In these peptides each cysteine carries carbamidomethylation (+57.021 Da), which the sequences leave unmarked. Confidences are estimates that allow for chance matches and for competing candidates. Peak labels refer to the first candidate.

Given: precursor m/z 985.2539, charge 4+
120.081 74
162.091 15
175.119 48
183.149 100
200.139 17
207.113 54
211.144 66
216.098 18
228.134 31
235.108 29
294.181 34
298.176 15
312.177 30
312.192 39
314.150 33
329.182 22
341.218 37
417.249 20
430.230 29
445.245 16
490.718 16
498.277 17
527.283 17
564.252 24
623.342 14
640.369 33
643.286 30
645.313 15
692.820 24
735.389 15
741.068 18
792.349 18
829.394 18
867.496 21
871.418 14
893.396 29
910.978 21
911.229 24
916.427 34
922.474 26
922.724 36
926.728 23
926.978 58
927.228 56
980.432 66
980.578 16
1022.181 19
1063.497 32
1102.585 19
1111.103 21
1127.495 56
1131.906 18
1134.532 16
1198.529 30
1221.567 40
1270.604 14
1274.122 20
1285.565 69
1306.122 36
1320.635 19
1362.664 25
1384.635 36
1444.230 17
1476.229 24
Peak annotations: y1 175.119, y2 312.177, y4 498.277, y5 645.313, y6 792.349, y7 893.396, y8 980.432, y8(2+) 490.718, y9 1127.495, y9(2+) 564.252, y10 1198.529, y11 1285.565, y11(2+) 643.286, y12 1384.635, y12(2+) 692.820, y23(2+) 1270.604, y24(2+) 1306.122, y25(2+) 1362.664, y27(2+) 1476.229, y28(3+) 1022.181, y34(4+) 926.728, b2 235.108, b4 445.245, y7-CH4SO 829.394, y8-CH4SO 916.427, y9-CH4SO 1063.497, y10-CH4SO 1134.532, y11-CH4SO 1221.567, y12-CH4SO 1320.635, y24-CH4SO(2+) 1274.122, y27-CH4SO(2+) 1444.230, b3-H2O 314.150, a2 207.113, a4 417.249, internal PL-CO 183.149, internal NL-CO 200.139, internal PL 211.144, internal TN 216.098, internal NL 228.134, internal PLT-H2O 294.181, internal SPL 298.176, internal PLT 312.192, internal TNL 329.182, internal NLI 341.218, internal LTTN 430.230, internal PLTTN 527.283, internal PLTTNL 640.369, immonium F 120.081, y34(4+) isotope 926.978, y34(4+) 2nd isotope 927.228
Possible sequences: {"FSPLTTNLINLLAENGRLSNTQGVVSAFSTM[Oxidation]M[Oxidation]SVHR": "99%"}
Modifications: oxidation on M31 and oxidation on M32
Formula: C169H277N49O55S2
Error: +1.0 ppm
Matched intensity: 86%
Bond coverage: 18 of 35
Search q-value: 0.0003
Neutral mass: 3936.986 Da
Residues the ladder does not order: F1-S2, P3-L4, T5-L8, N10-L11, E14-V24, S33-V34

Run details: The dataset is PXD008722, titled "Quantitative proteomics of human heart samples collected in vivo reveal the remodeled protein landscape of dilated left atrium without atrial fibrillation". Source species: Homo sapiens. Recorded for this sample: material: right atrium biopsy; clinical group: mitral valve regurgitation; fraction: 7. Protease for the digest: trypsin. How were the spectra acquired? On Q Exactive, using HCD.